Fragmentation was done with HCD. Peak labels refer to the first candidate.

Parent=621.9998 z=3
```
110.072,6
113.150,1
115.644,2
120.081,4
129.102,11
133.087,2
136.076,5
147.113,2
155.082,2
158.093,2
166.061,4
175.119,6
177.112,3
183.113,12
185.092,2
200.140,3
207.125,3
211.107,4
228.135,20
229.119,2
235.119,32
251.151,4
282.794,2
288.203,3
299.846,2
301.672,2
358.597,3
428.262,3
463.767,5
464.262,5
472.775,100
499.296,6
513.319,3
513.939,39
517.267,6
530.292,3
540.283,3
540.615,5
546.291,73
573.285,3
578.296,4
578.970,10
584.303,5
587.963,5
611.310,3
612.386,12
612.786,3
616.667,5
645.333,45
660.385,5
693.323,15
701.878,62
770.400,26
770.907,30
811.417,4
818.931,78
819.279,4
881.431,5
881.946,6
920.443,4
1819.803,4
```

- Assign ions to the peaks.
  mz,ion
175.119,y1
288.203,y2
513.319,y4
660.385,y5
472.775,y7++
530.292,y8++
645.333,y10++
701.878,y11++
770.400,y12++
513.939,y12+++
818.931,y13++
546.291,y13+++
584.303,y14+++
228.135,b2
920.443,b8
158.093,y1-NH3
464.262,y7-NH3++
211.107,b2-NH3
200.140,a2
207.125,int PH-CO
235.119,int PH
251.151,int HL
578.296,int PHLTE
693.323,int PHLTED
110.072,imm H
120.081,imm F
770.907,y12++ isotope

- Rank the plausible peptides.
  INPHLTEDQRFPQLR
Confidence: 0.99